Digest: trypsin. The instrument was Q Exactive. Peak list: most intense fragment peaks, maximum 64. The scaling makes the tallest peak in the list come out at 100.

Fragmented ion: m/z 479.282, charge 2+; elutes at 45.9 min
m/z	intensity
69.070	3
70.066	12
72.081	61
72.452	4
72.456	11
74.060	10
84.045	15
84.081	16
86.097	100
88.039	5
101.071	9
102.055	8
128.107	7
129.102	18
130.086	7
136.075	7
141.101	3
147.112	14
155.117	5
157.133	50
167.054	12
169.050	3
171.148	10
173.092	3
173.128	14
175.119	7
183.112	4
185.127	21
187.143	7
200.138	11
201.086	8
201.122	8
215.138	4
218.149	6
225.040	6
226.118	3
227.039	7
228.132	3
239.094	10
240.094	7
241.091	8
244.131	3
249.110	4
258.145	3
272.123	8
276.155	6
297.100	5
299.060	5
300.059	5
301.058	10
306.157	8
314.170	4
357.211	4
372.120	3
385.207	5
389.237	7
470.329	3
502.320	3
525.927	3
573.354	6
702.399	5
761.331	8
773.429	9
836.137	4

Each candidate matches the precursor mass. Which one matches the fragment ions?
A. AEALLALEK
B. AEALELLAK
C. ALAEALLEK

C = ALAEALLEK.

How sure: 99%
Peak identities:
ion	m/z
immonium E-H2O	84.045
immonium K-NH3	84.081
immonium L/I	86.097
immonium E	102.055
y1-H2O	129.102
y1-NH3	130.086
y1	147.112
a2	157.133
b2	185.127
y2-H2O	258.145
internal-AEA	272.123
y2	276.155
internal-LAE	314.170
a4	357.211
b4	385.207
y3	389.237
y4	502.320
y5	573.354
y6	702.399
y7	773.429